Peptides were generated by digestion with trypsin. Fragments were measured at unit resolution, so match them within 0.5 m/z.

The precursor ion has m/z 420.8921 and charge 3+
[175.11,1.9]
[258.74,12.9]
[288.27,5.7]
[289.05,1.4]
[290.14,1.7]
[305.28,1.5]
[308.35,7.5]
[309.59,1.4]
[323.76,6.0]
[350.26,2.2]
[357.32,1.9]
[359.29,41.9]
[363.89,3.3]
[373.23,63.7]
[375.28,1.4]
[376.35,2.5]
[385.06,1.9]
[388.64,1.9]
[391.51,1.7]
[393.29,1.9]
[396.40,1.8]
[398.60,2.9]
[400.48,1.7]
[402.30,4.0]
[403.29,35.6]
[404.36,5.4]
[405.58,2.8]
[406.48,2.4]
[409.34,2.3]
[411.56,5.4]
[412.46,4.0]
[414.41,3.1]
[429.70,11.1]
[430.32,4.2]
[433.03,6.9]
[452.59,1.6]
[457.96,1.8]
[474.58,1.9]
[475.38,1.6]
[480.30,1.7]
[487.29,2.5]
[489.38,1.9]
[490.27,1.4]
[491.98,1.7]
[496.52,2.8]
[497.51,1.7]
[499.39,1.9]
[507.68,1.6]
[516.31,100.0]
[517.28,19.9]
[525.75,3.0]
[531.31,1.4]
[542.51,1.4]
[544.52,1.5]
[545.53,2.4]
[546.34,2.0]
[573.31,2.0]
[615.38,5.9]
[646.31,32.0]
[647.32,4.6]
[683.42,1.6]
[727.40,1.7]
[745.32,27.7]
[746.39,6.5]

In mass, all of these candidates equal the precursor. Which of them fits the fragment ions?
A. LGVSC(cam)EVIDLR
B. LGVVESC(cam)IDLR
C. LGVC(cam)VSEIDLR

Answer: A, LGVSC(cam)EVIDLR.

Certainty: very strong, 99%
Labelled peaks: y2 (288.27); y3 (403.29); y4 (516.31); y4^2 (258.74); y5 (615.38); y5^2 (308.35); b6 (646.31); b6^2 (323.76); b7 (745.32); b8^2 (429.70); y3 M+1 (404.36); b6 M+1 (647.32); b7 M+1 (746.39)